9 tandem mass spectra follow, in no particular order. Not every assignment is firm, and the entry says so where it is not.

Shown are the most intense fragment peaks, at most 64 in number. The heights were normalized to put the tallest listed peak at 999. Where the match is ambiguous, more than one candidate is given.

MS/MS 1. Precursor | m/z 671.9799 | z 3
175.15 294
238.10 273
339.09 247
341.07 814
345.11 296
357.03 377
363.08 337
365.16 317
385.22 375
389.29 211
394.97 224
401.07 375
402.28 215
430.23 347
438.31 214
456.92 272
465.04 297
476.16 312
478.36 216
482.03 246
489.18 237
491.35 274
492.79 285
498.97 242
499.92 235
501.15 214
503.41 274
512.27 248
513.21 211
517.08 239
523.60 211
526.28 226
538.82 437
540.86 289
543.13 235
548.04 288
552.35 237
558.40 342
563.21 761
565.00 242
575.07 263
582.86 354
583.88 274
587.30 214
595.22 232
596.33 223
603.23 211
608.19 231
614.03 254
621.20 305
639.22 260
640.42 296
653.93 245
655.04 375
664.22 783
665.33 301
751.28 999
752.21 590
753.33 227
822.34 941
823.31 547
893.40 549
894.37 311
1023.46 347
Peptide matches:
* GTSRPGT[Phospho]PSAEAASTSSTLR: 0.60
* GTSRPGTPS[Phospho]AEAASTSSTLR: 0.35
Too few site-determining ions to place the modification firmly.
Interpreted peaks under the best match:
175.15 294 y1
238.10 273 none
339.09 247 none
341.07 814 none
345.11 296 none
357.03 377 none
363.08 337 none
365.16 317 none
385.22 375 none
389.29 211 y3
394.97 224 none
401.07 375 none
402.28 215 none
430.23 347 none
438.31 214 none
456.92 272 none
465.04 297 none
476.16 312 y4
478.36 216 none
482.03 246 none
489.18 237 none
491.35 274 none
492.79 285 none
498.97 242 none
499.92 235 none
501.15 214 none
503.41 274 none
512.27 248 none
513.21 211 none
517.08 239 none
523.60 211 none
526.28 226 none
538.82 437 none
540.86 289 none
543.13 235 none
548.04 288 none
552.35 237 b11-H2O++
558.40 342 none
563.21 761 y5
565.00 242 none
575.07 263 none
582.86 354 none
583.88 274 none
587.30 214 none
595.22 232 none
596.33 223 none
603.23 211 none
608.19 231 none
614.03 254 none
621.20 305 none
639.22 260 none
640.42 296 none
653.93 245 none
655.04 375 none
664.22 783 y6
665.33 301 y6 isotope
751.28 999 y7
752.21 590 y7 isotope
753.33 227 none
822.34 941 y8
823.31 547 y8 isotope
893.40 549 y9
894.37 311 y9 isotope
1023.46 347 none

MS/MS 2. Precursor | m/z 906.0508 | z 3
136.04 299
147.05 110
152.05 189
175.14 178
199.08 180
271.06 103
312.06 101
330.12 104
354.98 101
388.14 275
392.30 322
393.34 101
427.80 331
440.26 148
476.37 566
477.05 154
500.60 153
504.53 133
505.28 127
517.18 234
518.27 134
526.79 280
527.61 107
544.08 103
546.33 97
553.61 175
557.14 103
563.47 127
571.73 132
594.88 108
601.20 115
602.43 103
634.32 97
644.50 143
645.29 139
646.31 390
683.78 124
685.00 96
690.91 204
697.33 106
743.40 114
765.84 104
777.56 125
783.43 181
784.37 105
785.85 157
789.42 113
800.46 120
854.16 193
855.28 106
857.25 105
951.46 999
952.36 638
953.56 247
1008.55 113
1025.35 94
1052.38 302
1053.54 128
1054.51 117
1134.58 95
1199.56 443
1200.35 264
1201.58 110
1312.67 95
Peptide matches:
* NSS[Phospho]PRS[Phospho]PTNSSEIFTPAHEENVR: 0.45
* NS[Phospho]SPRS[Phospho]PTNSSEIFTPAHEENVR: 0.15
* NS[Phospho]S[Phospho]PRSPTNSSEIFTPAHEENVR: 0.15
* NSS[Phospho]PRSPTNS[Phospho]SEIFTPAHEENVR: 0.05
* something unlisted: 0.20
Too few site-determining ions to place the modification firmly.
Interpreted peaks under the best match:
136.04 299 none
147.05 110 none
152.05 189 none
175.14 178 y1
199.08 180 none
271.06 103 b3-H3PO4
312.06 101 none
330.12 104 none
354.98 101 none
388.14 275 y3
392.30 322 y6++
393.34 101 none
427.80 331 y7++
440.26 148 none
476.37 566 y8++
477.05 154 none
500.60 153 none
504.53 133 none
505.28 127 none
517.18 234 y4
518.27 134 none
526.79 280 y9++
527.61 107 none
544.08 103 none
546.33 97 none
553.61 175 none
557.14 103 none
563.47 127 none
571.73 132 none
594.88 108 b10++
601.20 115 none
602.43 103 none
634.32 97 none
644.50 143 none
645.29 139 none
646.31 390 y5
683.78 124 none
685.00 96 none
690.91 204 none
697.33 106 none
743.40 114 none
765.84 104 none
777.56 125 none
783.43 181 y6
784.37 105 y6 isotope
785.85 157 none
789.42 113 none
800.46 120 none
854.16 193 none
855.28 106 none
857.25 105 none
951.46 999 y8
952.36 638 y8 isotope
953.56 247 none
1008.55 113 none
1025.35 94 none
1052.38 302 y9
1053.54 128 y9 isotope
1054.51 117 none
1134.58 95 none
1199.56 443 y10
1200.35 264 none
1201.58 110 none
1312.67 95 y11

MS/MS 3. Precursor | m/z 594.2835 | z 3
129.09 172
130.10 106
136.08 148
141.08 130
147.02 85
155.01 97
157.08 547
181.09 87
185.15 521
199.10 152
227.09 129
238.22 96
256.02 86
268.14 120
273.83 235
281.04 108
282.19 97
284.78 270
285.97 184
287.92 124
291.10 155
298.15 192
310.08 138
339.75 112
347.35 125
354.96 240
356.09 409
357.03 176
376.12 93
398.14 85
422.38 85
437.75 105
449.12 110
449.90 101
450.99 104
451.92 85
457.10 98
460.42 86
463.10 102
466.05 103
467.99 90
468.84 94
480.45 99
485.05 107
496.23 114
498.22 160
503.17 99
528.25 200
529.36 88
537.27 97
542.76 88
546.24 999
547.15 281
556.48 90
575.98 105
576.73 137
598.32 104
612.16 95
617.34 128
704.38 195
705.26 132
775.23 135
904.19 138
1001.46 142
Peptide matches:
* ALLATET[Phospho]PEASAPGTSGK: 0.90
* ALLAT[Phospho]ETPEASAPGTSGK: 0.05
Too few site-determining ions to place the modification firmly.
Interpreted peaks under the best match:
129.09 172 y1-H2O
130.10 106 none
136.08 148 none
141.08 130 none
147.02 85 y1
155.01 97 none
157.08 547 a2
181.09 87 none
185.15 521 b2
199.10 152 none
227.09 129 none
238.22 96 none
256.02 86 none
268.14 120 none
273.83 235 none
281.04 108 none
282.19 97 none
284.78 270 none
285.97 184 none
287.92 124 none
291.10 155 y3
298.15 192 b3
310.08 138 none
339.75 112 none
347.35 125 none
354.96 240 none
356.09 409 none
357.03 176 none
376.12 93 none
398.14 85 none
422.38 85 none
437.75 105 none
449.12 110 y5
449.90 101 none
450.99 104 none
451.92 85 none
457.10 98 none
460.42 86 none
463.10 102 none
466.05 103 none
467.99 90 none
468.84 94 none
480.45 99 none
485.05 107 none
496.23 114 none
498.22 160 none
503.17 99 none
528.25 200 y6-H2O
529.36 88 y6-H2O isotope
537.27 97 none
542.76 88 y12-H3PO4++
546.24 999 y6
547.15 281 y6 isotope
556.48 90 none
575.98 105 none
576.73 137 none
598.32 104 none
612.16 95 none
617.34 128 y7
704.38 195 y8
705.26 132 none
775.23 135 none
904.19 138 none
1001.46 142 y11

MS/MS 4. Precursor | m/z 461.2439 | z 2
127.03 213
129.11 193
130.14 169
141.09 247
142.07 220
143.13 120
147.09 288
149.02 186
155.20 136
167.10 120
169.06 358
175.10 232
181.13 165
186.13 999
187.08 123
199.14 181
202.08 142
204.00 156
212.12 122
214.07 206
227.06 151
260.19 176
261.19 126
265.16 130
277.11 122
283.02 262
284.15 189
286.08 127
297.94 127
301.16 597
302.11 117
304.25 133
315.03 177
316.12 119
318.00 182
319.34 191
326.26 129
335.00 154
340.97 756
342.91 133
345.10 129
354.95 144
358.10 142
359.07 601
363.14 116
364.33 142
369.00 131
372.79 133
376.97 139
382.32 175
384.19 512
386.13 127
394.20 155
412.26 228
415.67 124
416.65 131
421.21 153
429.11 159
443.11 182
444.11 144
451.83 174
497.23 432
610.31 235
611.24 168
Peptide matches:
* NVLIT[Phospho]PGK: 0.99
Interpreted peaks:
127.03 213 none
129.11 193 y1-H2O
130.14 169 none
141.09 247 none
142.07 220 none
143.13 120 none
147.09 288 y1
149.02 186 none
155.20 136 none
167.10 120 none
169.06 358 none
175.10 232 none
181.13 165 none
186.13 999 a2
187.08 123 none
199.14 181 none
202.08 142 none
204.00 156 y2
212.12 122 none
214.07 206 b2
227.06 151 none
260.19 176 none
261.19 126 none
265.16 130 none
277.11 122 none
283.02 262 none
284.15 189 none
286.08 127 none
297.94 127 none
301.16 597 y3
302.11 117 none
304.25 133 none
315.03 177 none
316.12 119 none
318.00 182 none
319.34 191 none
326.26 129 none
335.00 154 none
340.97 756 none
342.91 133 none
345.10 129 none
354.95 144 none
358.10 142 none
359.07 601 none
363.14 116 none
364.33 142 none
369.00 131 none
372.79 133 none
376.97 139 none
382.32 175 none
384.19 512 y4-H3PO4
386.13 127 none
394.20 155 none
412.26 228 none
415.67 124 none
416.65 131 none
421.21 153 none
429.11 159 none
443.11 182 none
444.11 144 none
451.83 174 none
497.23 432 y5-H3PO4
610.31 235 y6-H3PO4
611.24 168 none

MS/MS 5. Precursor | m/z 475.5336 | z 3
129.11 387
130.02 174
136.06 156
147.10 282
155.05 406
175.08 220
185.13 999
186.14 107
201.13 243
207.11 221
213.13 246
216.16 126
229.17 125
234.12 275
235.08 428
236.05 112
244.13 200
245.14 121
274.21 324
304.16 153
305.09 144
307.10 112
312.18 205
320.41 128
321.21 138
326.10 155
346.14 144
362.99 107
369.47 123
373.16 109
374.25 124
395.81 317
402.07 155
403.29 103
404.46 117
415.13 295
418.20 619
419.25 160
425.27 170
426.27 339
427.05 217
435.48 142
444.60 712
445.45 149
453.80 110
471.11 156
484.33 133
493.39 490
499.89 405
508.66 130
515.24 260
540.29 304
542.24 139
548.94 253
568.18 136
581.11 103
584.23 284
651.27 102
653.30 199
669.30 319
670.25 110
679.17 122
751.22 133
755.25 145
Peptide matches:
* LVEPHS[Phospho]PS[Phospho]PSSK: 0.99
Interpreted peaks:
129.11 387 y1-H2O
130.02 174 none
136.06 156 none
147.10 282 y1
155.05 406 none
175.08 220 none
185.13 999 a2
186.14 107 none
201.13 243 none
207.11 221 none
213.13 246 b2
216.16 126 none
229.17 125 none
234.12 275 y2
235.08 428 none
236.05 112 none
244.13 200 none
245.14 121 none
274.21 324 none
304.16 153 none
305.09 144 none
307.10 112 none
312.18 205 none
320.41 128 none
321.21 138 y3
326.10 155 none
346.14 144 none
362.99 107 none
369.47 123 none
373.16 109 none
374.25 124 none
395.81 317 none
402.07 155 none
403.29 103 none
404.46 117 none
415.13 295 none
418.20 619 y4
419.25 160 y4 isotope
425.27 170 y7++
426.27 339 none
427.05 217 none
435.48 142 none
444.60 712 none
445.45 149 none
453.80 110 none
471.11 156 none
484.33 133 none
493.39 490 y9-H3PO4++ or y8++
499.89 405 none
508.66 130 none
515.24 260 none
540.29 304 none
542.24 139 y9++
548.94 253 none
568.18 136 y5-NH3
581.11 103 none
584.23 284 none
651.27 102 none
653.30 199 none
669.30 319 none
670.25 110 none
679.17 122 none
751.22 133 none
755.25 145 none

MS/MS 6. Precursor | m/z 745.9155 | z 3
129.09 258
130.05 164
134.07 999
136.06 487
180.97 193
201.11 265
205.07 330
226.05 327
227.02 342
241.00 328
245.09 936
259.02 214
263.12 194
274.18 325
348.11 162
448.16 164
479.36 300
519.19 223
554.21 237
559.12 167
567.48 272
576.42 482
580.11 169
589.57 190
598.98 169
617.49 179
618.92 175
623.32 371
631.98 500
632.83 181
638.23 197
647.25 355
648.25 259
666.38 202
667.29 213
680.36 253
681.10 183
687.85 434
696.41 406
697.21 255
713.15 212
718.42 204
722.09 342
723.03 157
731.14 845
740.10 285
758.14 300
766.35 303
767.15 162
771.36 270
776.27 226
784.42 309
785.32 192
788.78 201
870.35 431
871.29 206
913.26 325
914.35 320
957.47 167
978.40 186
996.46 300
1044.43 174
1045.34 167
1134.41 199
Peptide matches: no confident match

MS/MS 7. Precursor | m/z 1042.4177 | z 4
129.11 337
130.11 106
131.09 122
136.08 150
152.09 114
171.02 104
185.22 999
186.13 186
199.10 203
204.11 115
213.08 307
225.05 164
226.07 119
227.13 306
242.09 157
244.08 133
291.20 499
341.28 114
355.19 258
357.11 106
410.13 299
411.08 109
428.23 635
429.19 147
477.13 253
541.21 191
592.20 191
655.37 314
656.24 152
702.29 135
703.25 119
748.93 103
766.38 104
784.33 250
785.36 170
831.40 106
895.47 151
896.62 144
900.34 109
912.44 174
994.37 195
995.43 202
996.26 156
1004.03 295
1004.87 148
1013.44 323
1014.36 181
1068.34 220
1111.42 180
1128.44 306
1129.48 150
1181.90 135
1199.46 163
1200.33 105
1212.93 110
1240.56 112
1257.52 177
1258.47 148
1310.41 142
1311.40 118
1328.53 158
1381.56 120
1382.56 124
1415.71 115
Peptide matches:
* VLQDS[Phospho]DS[Phospho]EAEDRDDAPEKPTYDDSAEDTQENLHSGK: 0.75
* VLQDSDS[Phospho]EAEDRDDAPEKPT[Phospho]YDDSAEDTQENLHSGK: 0.05
* VLQDS[Phospho]DSEAEDRDDAPEKPT[Phospho]YDDSAEDTQENLHSGK: 0.05
* something unlisted: 0.15
Too few site-determining ions to place the modification firmly.
Interpreted peaks under the best match:
129.11 337 y1-H2O
130.11 106 none
131.09 122 none
136.08 150 Y immonium
152.09 114 none
171.02 104 none
185.22 999 a2
186.13 186 none
199.10 203 none
204.11 115 y2
213.08 307 b2
225.05 164 none
226.07 119 none
227.13 306 none
242.09 157 none
244.08 133 none
291.20 499 y3
341.28 114 b3
355.19 258 none
357.11 106 none
410.13 299 y4-H2O
411.08 109 y4-H2O isotope
428.23 635 y4
429.19 147 y4 isotope
477.13 253 none
541.21 191 y5
592.20 191 none
655.37 314 y6
656.24 152 y6 isotope
702.29 135 none
703.25 119 none
748.93 103 none
766.38 104 y7-H2O
784.33 250 y7
785.36 170 none
831.40 106 none
895.47 151 none
896.62 144 none
900.34 109 none
912.44 174 y8
994.37 195 none
995.43 202 none
996.26 156 none
1004.03 295 y18++
1004.87 148 none
1013.44 323 y9
1014.36 181 y9 isotope
1068.34 220 y19++
1111.42 180 y10-NH3
1128.44 306 y10
1129.48 150 none
1181.90 135 none
1199.46 163 none
1200.33 105 none
1212.93 110 b21-H3PO4++
1240.56 112 none
1257.52 177 y11
1258.47 148 y11 isotope
1310.41 142 none
1311.40 118 none
1328.53 158 y12
1381.56 120 none
1382.56 124 none
1415.71 115 y13

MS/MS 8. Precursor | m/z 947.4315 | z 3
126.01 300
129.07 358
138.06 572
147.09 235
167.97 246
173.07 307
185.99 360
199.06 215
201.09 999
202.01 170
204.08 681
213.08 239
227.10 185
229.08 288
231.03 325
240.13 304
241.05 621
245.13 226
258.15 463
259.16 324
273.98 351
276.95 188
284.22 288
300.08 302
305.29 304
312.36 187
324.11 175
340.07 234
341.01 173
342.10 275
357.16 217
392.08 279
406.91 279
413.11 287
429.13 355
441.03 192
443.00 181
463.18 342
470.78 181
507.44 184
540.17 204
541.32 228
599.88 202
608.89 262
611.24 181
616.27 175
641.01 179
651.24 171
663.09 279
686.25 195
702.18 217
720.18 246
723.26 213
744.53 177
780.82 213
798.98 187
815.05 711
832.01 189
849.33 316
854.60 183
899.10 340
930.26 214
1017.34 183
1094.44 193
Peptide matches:
* AEVEQETVLDPEGEKAS[Phospho]VEGAEASTGK: 0.98
Interpreted peaks:
126.01 300 none
129.07 358 y1-H2O
138.06 572 none
147.09 235 y1
167.97 246 none
173.07 307 a2
185.99 360 y2-H2O
199.06 215 none
201.09 999 b2
202.01 170 none
204.08 681 y2
213.08 239 none
227.10 185 none
229.08 288 none
231.03 325 none
240.13 304 none
241.05 621 none
245.13 226 none
258.15 463 none
259.16 324 none
273.98 351 none
276.95 188 none
284.22 288 none
300.08 302 b3
305.29 304 y3
312.36 187 none
324.11 175 none
340.07 234 none
341.01 173 none
342.10 275 none
357.16 217 none
392.08 279 y4
406.91 279 none
413.11 287 none
429.13 355 b4
441.03 192 none
443.00 181 none
463.18 342 y5
470.78 181 none
507.44 184 none
540.17 204 b5-NH3
541.32 228 none
599.88 202 none
608.89 262 none
611.24 181 none
616.27 175 none
641.01 179 none
651.24 171 none
663.09 279 none
686.25 195 b6
702.18 217 none
720.18 246 y8
723.26 213 none
744.53 177 none
780.82 213 none
798.98 187 none
815.05 711 none
832.01 189 none
849.33 316 y9
854.60 183 none
899.10 340 none
930.26 214 none
1017.34 183 y11-H3PO4
1094.44 193 none

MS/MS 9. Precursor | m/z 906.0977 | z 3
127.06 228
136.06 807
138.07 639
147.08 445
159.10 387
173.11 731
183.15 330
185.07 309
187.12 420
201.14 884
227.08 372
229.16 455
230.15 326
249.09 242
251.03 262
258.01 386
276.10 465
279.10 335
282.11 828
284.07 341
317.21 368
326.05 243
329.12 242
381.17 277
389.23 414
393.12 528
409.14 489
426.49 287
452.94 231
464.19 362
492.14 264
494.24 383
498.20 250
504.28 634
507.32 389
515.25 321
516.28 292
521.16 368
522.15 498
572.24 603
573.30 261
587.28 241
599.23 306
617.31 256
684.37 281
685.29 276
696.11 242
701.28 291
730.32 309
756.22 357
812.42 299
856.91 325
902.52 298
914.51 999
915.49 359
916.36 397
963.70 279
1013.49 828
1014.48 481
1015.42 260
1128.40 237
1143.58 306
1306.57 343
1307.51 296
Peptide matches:
* VSIYDNVPSSHLYAS[Phospho]TGDLLDLEK: 0.50
* VSIYDNVPSSHLYAST[Phospho]GDLLDLEK: 0.35
* VSIYDNVPS[Phospho]SHLYASTGDLLDLEK: 0.05
Too few site-determining ions to place the modification firmly.
Interpreted peaks under the best match:
127.06 228 none
136.06 807 Y immonium
138.07 639 none
147.08 445 y1
159.10 387 a2
173.11 731 none
183.15 330 none
185.07 309 none
187.12 420 b2
201.14 884 none
227.08 372 none
229.16 455 none
230.15 326 none
249.09 242 none
251.03 262 none
258.01 386 none
276.10 465 y2
279.10 335 none
282.11 828 none
284.07 341 none
317.21 368 none
326.05 243 none
329.12 242 none
381.17 277 none
389.23 414 y3
393.12 528 none
409.14 489 none
426.49 287 none
452.94 231 none
464.19 362 none
492.14 264 none
494.24 383 none
498.20 250 none
504.28 634 y4
507.32 389 none
515.25 321 none
516.28 292 none
521.16 368 none
522.15 498 none
572.24 603 none
573.30 261 none
587.28 241 none
599.23 306 none
617.31 256 y5
684.37 281 none
685.29 276 none
696.11 242 none
701.28 291 none
730.32 309 y6
756.22 357 none
812.42 299 none
856.91 325 none
902.52 298 y8
914.51 999 none
915.49 359 none
916.36 397 none
963.70 279 y17++
1013.49 828 none
1014.48 481 none
1015.42 260 none
1128.40 237 none
1143.58 306 y11-H3PO4
1306.57 343 none
1307.51 296 none

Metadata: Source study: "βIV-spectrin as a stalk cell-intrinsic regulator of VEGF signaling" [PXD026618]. The biological material was derived from Mus musculus. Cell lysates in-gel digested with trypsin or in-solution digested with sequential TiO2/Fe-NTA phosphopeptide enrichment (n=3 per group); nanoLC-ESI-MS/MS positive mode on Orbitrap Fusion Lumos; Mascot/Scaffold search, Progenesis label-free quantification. Spectra from Orbitrap Fusion Lumos. Fragment tolerance: 0.5 m/z.